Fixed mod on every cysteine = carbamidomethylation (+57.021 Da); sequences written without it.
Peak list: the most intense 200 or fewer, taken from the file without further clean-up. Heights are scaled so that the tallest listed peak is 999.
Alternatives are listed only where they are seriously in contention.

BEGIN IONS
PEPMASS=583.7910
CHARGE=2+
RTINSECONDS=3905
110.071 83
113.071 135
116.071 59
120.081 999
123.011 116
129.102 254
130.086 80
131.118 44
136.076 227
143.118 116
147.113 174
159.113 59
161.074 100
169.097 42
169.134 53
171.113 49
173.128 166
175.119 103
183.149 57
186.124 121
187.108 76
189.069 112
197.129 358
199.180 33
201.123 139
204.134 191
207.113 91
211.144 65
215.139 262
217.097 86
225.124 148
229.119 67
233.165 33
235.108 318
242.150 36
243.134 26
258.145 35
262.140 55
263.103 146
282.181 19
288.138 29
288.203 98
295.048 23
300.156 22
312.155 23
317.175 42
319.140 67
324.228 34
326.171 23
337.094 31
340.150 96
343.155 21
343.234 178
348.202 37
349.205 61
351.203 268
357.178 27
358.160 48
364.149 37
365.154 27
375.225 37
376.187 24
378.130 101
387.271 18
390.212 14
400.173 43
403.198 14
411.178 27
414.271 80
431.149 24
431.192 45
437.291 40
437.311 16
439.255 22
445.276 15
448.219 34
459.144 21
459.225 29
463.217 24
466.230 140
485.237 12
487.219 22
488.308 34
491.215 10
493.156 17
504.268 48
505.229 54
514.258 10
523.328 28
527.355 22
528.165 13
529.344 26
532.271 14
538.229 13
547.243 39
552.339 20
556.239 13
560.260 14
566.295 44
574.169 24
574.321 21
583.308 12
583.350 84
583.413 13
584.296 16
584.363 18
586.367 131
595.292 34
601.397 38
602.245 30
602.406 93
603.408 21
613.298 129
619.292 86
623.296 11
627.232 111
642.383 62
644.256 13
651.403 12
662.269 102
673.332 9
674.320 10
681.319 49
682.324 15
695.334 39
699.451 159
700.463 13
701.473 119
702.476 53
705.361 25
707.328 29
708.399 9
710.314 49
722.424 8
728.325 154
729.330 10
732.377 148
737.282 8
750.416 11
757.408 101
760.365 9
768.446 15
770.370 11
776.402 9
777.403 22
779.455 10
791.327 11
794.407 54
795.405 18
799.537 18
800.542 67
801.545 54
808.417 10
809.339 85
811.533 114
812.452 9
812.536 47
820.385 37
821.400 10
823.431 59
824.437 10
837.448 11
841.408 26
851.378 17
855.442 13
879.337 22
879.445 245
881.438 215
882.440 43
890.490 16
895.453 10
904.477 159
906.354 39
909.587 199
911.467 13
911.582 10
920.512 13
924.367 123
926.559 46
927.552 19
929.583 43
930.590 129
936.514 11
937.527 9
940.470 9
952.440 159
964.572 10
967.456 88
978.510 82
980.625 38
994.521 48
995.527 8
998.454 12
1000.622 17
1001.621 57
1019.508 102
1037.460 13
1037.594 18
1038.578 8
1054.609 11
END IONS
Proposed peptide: GMVFLDEIDK - 99%
PTMs: none
Intensity explained: 21%
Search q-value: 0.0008
Matched peaks: 120.081 is immonium F; 129.102 is y1-18; 130.086 is y1-17; 147.113 is y1; 161.074 is a2; 189.069 is b2; 262.140 is y2; 288.138 is b3; 340.150 is LDE-18 internal; 358.160 is LDE internal; 375.225 is y3; 376.187 is FLD internal; 504.268 is y4; 505.229 is FLDE internal; 619.292 is y5; 732.377 is y6; 879.445 is y7; 978.510 is y8

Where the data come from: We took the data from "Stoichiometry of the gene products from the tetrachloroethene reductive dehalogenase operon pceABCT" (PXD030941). The peptides result from digestion with trypsin. The instrument in this experiment was Orbitrap Exploris 480.